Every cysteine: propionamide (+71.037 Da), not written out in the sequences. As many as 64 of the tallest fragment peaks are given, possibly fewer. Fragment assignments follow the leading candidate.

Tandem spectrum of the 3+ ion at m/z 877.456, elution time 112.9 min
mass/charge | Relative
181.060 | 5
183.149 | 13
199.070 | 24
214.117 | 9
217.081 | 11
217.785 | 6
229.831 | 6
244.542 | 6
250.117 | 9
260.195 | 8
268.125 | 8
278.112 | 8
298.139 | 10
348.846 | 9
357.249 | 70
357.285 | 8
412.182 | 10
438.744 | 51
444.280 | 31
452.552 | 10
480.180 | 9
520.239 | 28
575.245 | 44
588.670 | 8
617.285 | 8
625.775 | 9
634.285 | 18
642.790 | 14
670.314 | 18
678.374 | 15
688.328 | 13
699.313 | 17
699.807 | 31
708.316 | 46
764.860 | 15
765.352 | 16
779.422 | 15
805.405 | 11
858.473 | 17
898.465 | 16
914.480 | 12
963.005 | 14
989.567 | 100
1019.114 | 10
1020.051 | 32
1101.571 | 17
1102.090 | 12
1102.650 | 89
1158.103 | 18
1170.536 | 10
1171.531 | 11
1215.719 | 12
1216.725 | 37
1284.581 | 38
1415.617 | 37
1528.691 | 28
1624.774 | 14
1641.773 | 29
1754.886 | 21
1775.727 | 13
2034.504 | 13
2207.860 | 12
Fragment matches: nothing assigned
Candidate: no peptide assigned

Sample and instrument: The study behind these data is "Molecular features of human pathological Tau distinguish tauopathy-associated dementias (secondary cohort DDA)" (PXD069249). The biological source of the sample is Homo sapiens. Sample details: material: brain tissue, Brodmann area 39; extract: sarkosyl-insoluble fraction; clinical group: Pick's disease. The protein sample was treated with trypsin for digestion. Acquisition details: instrument Q Exactive HF, fragmentation HCD.